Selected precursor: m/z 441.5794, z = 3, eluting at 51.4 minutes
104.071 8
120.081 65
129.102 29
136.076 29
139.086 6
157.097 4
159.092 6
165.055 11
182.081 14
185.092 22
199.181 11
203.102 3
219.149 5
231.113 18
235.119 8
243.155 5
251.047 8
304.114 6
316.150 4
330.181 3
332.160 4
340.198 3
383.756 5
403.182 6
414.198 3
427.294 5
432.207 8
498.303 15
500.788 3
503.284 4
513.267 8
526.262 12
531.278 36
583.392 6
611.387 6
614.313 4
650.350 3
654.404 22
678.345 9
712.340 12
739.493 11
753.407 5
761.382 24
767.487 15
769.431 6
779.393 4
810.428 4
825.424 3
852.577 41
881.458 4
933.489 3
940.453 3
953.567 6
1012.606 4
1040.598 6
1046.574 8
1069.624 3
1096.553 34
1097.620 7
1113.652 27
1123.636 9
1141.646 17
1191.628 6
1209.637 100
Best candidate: IIRDLWRSTY
Posterior probability: 99%
Mods: none
Calculated mass: 1321.7143 Da
Bonds covered: 9 of 9
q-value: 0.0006
From protein: DNA repair protein RAD50 (RAD50, Q92878)
Protein positions: 1146-1155
Measured neutral mass: 1321.716 Da
Order not fixed by the main ion series: none
Annotated peaks: 136.076 [imm Y], 159.092 [imm W], 182.081 [y1], 199.181 [a2], 498.303 [b4], 526.262 [y4], 583.392 [a5], 611.387 [b5], 712.340 [y5], 825.424 [y6], 940.453 [y7], 953.567 [b7], 1012.606 [a8], 1040.598 [b8], 1096.553 [y8], 1113.652 [a9], 1123.636 [b9-H2O], 1141.646 [b9], 1191.628 [y9-H2O], 1209.637 [y9]

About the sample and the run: Species in the dataset: Homo sapiens and Human immunodeficiency virus 1. Experimental condition: strain: CD4.221-C*12:02; material: B lymphoblastoid cells; treatment: HIV-1 NL4-3 PolV472A infection; genotype: virus Pol V472A mutant; time: 3 days post infection; extract: HLA class I peptides (W6/32 immunoprecipitation); fraction: odd fraction pool. Proteolytic digestion was not part of the sample preparation. The mass spectrometer used for acquisition was Q Exactive HF.